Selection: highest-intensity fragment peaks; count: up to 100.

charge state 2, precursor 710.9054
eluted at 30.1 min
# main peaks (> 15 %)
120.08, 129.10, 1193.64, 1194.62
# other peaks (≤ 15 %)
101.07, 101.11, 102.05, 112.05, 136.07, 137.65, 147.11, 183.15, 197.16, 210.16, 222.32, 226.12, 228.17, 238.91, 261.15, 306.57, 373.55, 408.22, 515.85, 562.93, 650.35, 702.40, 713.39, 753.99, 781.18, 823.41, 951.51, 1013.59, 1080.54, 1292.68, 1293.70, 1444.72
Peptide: KVLETTVEIFNK (near certain)
Formula: C65H109N15O20
Calculated monoisotopic mass: 1419.7973 Da
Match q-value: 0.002
Taxon: Homo sapiens
Peaks accounted for:
- 101.11: a1
- 102.05: immonium E
- 120.08: immonium F
- 129.10: y1-H2O
- 147.11: y1
- 210.16: b2-H2O
- 228.17: b2
- 261.15: y2
- 408.22: y3
- 650.35: y5
- 702.40: p-NH3++
- 951.51: y8
- 1013.59: b9
- 1080.54: y9
- 1193.64: y10
- 1292.68: y11

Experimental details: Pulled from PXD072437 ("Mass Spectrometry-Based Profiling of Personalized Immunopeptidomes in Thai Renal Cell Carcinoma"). Sample source (organism): Homo sapiens. Sample conditions: material: kidney tumour tissue; clinical group: renal cell carcinoma; extract: HLA class I immunopeptides (W6/32 immunoprecipitation); fraction: 4. Keep in mind that nobody digested this sample with a protease before measuring it. MS used: Q Exactive HF.